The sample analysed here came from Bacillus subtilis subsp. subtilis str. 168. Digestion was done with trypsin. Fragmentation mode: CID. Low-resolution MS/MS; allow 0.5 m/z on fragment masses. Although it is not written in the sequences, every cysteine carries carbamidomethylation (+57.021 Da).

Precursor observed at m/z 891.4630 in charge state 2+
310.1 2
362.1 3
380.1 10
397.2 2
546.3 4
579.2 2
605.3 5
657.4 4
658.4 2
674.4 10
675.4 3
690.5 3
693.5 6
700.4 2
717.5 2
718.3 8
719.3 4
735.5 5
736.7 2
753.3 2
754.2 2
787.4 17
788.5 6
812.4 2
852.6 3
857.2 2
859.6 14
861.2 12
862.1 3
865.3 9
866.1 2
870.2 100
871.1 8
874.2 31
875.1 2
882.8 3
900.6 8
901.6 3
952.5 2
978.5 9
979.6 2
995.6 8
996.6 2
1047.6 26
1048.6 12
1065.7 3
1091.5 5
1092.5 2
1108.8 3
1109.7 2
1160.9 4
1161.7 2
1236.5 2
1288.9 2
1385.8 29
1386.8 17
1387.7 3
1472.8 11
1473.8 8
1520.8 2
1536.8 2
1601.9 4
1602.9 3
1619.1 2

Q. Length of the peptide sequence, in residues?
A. 15 residues in total.

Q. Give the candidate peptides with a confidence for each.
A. (carb)-HESPQIFIIQNGEVK
Match confidence: probable, 85%
Also possible: none

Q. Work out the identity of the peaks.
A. 1385.8 is y12 | 1047.6 is y9 | 787.4 is y7 | 1386.8 is y12 isotope | 1048.6 is y9 isotope | 1472.8 is y13 | 380.1 is b3-NH3 | 674.4 is y6 | 978.5 is b8-NH3 | 865.3 is b7-NH3 | 718.3 is b6-NH3 | 1473.8 is y13 isotope | 900.6 is y8 | 995.6 is b8 | 788.5 is y7 isotope | 693.5 is y12(2+) | 605.3 is b5-NH3 | 1091.5 is b9-NH3 | 735.5 is b6 | 1160.9 is y10 | 1601.9 is y14 | 657.4 is y6-NH3 | 719.3 is b6-NH3 isotope | 546.3 is y5 | 675.4 is y6 isotope | 901.6 is y8 isotope | 1108.8 is b9 | 1602.9 is y14 isotope | 1092.5 is b9-NH3 isotope | 397.2 is b3 | 979.6 is b8-NH3 isotope | 717.5 is b6-H2O | 1109.7 is b9 isotope | 658.4 is y6-NH3 isotope | 1536.8 is b13 | 736.7 is b6 isotope | 1161.7 is y10 isotope | 996.6 is b8 isotope

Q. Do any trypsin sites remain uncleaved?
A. Missed cleavages: none.